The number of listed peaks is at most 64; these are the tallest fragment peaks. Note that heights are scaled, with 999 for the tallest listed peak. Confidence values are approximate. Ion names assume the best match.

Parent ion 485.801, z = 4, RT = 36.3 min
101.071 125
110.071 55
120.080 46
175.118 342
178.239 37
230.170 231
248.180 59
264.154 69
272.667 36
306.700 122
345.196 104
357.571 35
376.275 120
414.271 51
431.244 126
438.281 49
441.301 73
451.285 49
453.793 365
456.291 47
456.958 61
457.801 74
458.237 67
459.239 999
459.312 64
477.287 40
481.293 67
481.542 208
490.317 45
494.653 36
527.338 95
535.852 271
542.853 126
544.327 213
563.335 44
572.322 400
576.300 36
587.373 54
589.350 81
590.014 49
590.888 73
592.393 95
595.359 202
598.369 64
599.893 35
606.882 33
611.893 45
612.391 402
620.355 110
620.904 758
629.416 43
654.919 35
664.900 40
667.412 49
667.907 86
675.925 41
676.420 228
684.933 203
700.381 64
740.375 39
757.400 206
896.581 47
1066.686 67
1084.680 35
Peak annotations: {"y(1) +R": 175.118, "y(5)": 612.391, "y(5) 2+": 306.700, "y(7) 2+ +TK[TMT6plex]": 535.852, "y(7) 3+": 357.571, "y(8) 2+ +I": 592.393, "y(9) 2+ +G": 620.904, "y(9) 3+": 414.271, "y(10) 2+ +Q": 684.933, "y(10) 3+": 456.958, "y(11) 3+ +I": 494.653, "b(1) +[TMT6plex]-D": 345.196, "b(2) +N": 459.239, "b(3) +I": 572.322, "b(4) +Q": 700.381, "b(5) +G": 757.400, "b(8) 2+ +ITK[TMT6plex]": 664.900, "y(7)-NH3 2+": 527.338, "y(9)-H2O 2+": 611.893, "y(10)-H2O 2+": 675.925, "y(10)-NH3 2+": 676.420, "b(5)-NH3": 740.375, "a(2)": 431.244, "a(3)": 544.327, "prec-H2O 4+": 481.293, "prec-NH3 4+": 481.542, "int PAIR": 438.281, "int TK[TMT6plex]-H2O": 441.301, "int TK[TMT6plex]": 459.312, "int GITK[TMT6plex]": 629.416, "immonium Q": 101.071, "cleaved tag": 230.170}
Proposed sequence: [TMT6plex]-DNIQGITK[TMT6plex]PAIRR
Estimated confidence: 0.99
Modified residues: a TMT 6/10/11-plex tag on the N-terminus and a TMT 6/10/11-plex tag on K8; Chemical formula: C79[13C]8H152N24[15N]2O23; Calculated mass: 1939.1733 Da; Explained intensity: 71%; Backbone bonds with an ion: 8 of 12; Taxon: Felis catus; Neutral mass: 1939.175 Da

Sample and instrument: Derived from Felis catus. The sample: material: kidney cortex. Cleaved with trypsin. The peptides were measured on Orbitrap Fusion Lumos.